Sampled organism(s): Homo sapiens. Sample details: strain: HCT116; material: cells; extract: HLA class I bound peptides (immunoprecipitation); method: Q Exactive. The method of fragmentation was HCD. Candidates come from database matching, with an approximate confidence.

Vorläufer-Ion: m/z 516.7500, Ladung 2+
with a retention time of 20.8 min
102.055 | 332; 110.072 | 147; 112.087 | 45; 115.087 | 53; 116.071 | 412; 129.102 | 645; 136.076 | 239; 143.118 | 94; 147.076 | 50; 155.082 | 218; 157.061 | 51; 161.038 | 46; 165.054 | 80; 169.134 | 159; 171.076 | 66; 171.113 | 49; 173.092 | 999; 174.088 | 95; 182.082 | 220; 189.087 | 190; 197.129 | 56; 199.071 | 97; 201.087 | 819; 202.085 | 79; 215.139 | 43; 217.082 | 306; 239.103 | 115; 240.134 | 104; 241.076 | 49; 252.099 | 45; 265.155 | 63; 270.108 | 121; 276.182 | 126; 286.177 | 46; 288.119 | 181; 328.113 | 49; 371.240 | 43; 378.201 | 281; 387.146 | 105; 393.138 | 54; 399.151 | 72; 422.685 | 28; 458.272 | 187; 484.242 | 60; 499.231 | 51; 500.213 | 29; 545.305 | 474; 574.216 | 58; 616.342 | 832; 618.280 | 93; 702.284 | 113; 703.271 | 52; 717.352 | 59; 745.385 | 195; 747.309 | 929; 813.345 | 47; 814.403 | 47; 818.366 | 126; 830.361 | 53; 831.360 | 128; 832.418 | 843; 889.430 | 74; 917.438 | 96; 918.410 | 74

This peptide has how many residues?
10 amino acid residues.

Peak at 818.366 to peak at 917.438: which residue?
Difference 99.072, in line with valine (V) (residue mass 99.068).

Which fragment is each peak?
y1 116.071, y2 215.139, y3 371.240, y4 458.272, y5 545.305, y6 616.342, y7 745.385, y8 832.418, b2 201.087, b3 288.119, b8 818.366, b9 917.438, y2-H2O 197.129, y8-H2O 814.403, b3-H2O 270.108, b4-H2O 399.151, a2 173.092, int. ES-CO 189.087, int. ES-H2O 199.071, int. ES 217.082, E immonium 102.055, R-NH3 immonium 112.087

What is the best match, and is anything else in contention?
#1 AESEASSRVP 0.99

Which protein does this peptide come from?
PHD and RING finger domain-containing protein 1 (PHRF1, Q9P1Y6), residues 729 to 738.

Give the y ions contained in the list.
y1, y2, y3, y4, y5, y6, y7 and y8.

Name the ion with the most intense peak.
Ion: a2. m/z: 173.092. Corresponds to the first 2 residues (AE), charge 1+, minus CO.